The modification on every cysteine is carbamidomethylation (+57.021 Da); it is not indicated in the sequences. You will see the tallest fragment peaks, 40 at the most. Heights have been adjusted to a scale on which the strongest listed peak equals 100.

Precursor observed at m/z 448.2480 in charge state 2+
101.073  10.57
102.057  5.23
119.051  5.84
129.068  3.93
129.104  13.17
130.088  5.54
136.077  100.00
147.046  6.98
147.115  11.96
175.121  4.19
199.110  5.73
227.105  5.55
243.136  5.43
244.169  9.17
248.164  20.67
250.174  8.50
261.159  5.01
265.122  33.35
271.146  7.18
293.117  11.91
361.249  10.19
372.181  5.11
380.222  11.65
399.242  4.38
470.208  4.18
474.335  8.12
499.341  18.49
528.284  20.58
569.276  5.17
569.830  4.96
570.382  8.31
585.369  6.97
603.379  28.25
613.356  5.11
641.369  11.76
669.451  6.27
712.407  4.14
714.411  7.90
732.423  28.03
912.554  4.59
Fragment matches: [(102.057, "immonium E"), (129.104, "y1-H2O+"), (130.088, "y1-NH3+"), (136.077, "immonium Y"), (147.115, "y1+"), (243.136, "int(EL)"), (248.164, "y2+"), (265.122, "a2+"), (293.117, "b2+"), (361.249, "y3+"), (372.181, "int(EEL)"), (474.335, "y4+"), (585.369, "y5-H2O+"), (603.379, "y5+"), (714.411, "y6-H2O+"), (732.423, "y6+")]
ID: YEELLTK (99%)
Mods: none | Chemical formula: C41H66N8O14 | Theoretical neutral mass: 894.4698 Da | Matched intensity: 62% | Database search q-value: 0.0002
Apparently also in the isolation window: RIEELAQQLNK (3+, m/z 447.93): y2+ 261.159, b3+ 399.242, b4+ 528.284, b5+ 641.369, b6+ 712.407

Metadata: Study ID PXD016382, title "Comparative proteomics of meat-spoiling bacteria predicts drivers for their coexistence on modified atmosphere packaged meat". Conditions of this sample: material: bacterial cells; medium: meat simulation medium; time: exponential growth phase. The enzyme used for digestion was trypsin. Spectra were acquired by HCD fragmentation; the instrument was Q Exactive HF-X.